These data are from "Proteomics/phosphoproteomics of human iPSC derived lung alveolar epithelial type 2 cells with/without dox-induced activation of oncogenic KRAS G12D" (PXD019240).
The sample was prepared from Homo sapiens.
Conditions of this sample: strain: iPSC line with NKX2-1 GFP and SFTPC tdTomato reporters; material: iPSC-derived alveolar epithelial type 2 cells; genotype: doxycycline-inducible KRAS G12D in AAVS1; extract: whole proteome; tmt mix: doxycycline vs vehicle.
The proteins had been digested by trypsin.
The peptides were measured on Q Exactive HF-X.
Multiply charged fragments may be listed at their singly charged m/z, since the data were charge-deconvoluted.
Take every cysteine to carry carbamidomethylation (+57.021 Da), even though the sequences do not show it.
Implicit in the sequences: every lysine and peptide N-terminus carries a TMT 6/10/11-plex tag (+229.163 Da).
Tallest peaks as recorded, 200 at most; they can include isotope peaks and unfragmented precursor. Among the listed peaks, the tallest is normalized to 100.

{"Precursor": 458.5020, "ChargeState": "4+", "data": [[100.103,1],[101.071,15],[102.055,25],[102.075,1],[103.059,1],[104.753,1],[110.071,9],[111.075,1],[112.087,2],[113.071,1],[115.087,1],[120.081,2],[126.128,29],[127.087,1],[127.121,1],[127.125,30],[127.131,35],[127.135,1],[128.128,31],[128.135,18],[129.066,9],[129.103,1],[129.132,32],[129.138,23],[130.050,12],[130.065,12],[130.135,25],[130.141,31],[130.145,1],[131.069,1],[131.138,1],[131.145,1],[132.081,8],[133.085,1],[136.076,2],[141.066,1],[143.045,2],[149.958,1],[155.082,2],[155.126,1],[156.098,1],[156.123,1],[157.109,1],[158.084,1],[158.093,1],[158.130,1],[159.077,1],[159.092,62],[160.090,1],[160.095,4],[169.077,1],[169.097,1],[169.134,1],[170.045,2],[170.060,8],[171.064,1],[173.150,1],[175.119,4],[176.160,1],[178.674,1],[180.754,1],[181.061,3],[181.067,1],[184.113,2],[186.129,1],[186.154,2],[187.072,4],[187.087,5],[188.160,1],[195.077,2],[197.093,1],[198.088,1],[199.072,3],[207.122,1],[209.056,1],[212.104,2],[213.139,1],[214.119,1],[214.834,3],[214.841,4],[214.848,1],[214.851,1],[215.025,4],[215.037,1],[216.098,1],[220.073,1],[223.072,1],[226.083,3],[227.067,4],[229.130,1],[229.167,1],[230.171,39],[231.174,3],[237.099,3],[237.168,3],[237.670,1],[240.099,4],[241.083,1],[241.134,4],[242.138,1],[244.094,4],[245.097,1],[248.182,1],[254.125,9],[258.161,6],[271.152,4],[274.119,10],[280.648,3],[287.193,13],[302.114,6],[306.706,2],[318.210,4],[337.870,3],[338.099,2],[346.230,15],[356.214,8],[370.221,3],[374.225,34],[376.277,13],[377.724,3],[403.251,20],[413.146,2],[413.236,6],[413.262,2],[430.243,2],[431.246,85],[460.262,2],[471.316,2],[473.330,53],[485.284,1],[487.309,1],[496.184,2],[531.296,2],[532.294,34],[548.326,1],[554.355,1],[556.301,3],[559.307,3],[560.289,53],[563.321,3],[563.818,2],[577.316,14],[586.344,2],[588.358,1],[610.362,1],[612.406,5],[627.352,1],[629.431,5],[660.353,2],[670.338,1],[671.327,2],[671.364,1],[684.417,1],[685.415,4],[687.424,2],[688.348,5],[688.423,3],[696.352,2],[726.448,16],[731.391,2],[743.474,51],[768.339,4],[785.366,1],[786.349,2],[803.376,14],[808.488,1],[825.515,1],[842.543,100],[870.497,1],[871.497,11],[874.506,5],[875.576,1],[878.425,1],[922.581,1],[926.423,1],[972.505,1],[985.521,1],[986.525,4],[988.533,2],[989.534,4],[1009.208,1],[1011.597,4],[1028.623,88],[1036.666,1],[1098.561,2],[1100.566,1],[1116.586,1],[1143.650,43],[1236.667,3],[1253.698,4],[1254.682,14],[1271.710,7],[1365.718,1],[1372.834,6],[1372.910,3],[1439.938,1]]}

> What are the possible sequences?
1. GSGEQDWVNRPK, probability 99%

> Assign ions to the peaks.
- 101.071: Q immonium
- 102.055: E immonium
- 102.075: Q immonium isotope
- 103.059: E immonium isotope
- 112.087: R-NH3 immonium
- 126.128: tag reporter
- 127.121: tag reporter
- 127.125: tag reporter
- 127.131: tag reporter
- 127.135: tag reporter
- 128.128: tag reporter
- 128.135: tag reporter
- 129.132: tag reporter
- 129.138: tag reporter
- 130.135: tag reporter
- 130.141: tag reporter
- 130.145: tag reporter
- 131.138: tag reporter
- 131.145: tag reporter
- 159.077: internal GE-CO
- 159.092: W immonium
- 160.095: W immonium isotope
- 187.072: internal GE
- 214.119: internal VN
- 216.098: internal QD-CO
- 230.171: whole tag
- 231.174: whole tag isotope
- 237.168: y2++
- 237.670: y2++ isotope
- 244.094: internal QD
- 245.097: internal QD isotope
- 271.152: internal NR
- 274.119: internal DW-CO
- 287.193: b1+
- 302.114: internal DW
- 306.706: y3-NH3++
- 346.230: a2+
- 356.214: b2-H2O+
- 370.221: internal VNR
- 374.225: b2+
- 376.277: y1+
- 403.251: a3+
- 413.236: b3-H2O+
- 413.262: y5-NH3++
- 431.246: b3+
- 473.330: y2+
- 532.294: a4+
- 556.301: internal WVNR
- 560.289: b4+
- 563.321: y7-H2O++
- 563.818: y7-H2O++ isotope
- 612.406: y3-NH3+
- 627.352: y8-H2O++
- 629.431: y3+
- 660.353: a5+
- 670.338: b5-H2O+
- 671.327: b5-NH3+
- 688.348: b5+
- 726.448: y4-NH3+
- 743.474: y4+
- 785.366: b6-H2O+
- 786.349: b6-NH3+
- 803.376: b6+
- 825.515: y5-NH3+
- 842.543: y5+
- 1011.597: y6-NH3+
- 1028.623: y6+
- 1143.650: y7+
- 1253.698: y8-H2O+
- 1254.682: y8-NH3+
- 1271.710: y8+

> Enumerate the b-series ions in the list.
b1, b2, b3, b4, b5 and b6.